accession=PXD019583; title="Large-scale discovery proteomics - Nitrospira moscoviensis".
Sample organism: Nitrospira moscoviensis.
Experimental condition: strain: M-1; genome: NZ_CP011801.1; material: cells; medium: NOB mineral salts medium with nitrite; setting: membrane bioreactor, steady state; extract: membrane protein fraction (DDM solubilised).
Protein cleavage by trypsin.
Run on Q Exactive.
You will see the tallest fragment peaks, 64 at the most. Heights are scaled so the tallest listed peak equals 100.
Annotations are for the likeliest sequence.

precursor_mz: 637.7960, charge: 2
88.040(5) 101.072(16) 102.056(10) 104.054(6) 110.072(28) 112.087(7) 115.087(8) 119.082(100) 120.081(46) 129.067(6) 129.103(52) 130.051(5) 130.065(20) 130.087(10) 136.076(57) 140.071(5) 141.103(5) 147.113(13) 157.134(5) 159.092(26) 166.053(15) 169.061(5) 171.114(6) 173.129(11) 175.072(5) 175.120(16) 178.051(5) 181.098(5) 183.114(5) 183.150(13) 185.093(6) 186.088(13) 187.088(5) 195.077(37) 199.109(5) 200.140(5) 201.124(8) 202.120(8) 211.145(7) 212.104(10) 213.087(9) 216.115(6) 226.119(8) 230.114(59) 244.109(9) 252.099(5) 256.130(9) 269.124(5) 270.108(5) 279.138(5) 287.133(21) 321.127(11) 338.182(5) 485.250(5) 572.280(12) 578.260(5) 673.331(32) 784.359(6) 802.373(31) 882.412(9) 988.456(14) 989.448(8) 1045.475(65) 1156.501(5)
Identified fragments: y2 +RY 338.18, y3 +F 485.25, y4 +S 572.28, y5 +T 673.33, y6 +E 802.37, y7 +W 988.46, y8 +G 1045.48, b2 +TQ 230.11, b3 +G 287.13, y6-H2O 784.36, y9-NH3 1156.50, y9-H2O^2 578.26, b2-H2O 212.10, b2-NH3 213.09, b3-H2O 269.12, b3-NH3 270.11, a2 202.12, internal-QG 186.09, internal-GW-CO 216.12, internal-GW 244.11, immonium Q 101.07, immonium E 102.06, immonium R-NH3 112.09, immonium F 120.08, immonium Y 136.08, immonium W 159.09
Top hit: TQGWETSFRY
Conf.: 99%
Elemental formula: C58H79N15O18; Share of listed intensity explained: 50%; Bonds covered: 7 of 9; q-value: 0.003; Protein match: Putative Vitamin B12 transporter BtuB (NITMOv2_1830, A0A0K2GBC1); Observed mass: 1273.577 Da; Termini: one end was not made by the enzyme; Residues whose order the peaks leave open: T1-Q2, R9-Y10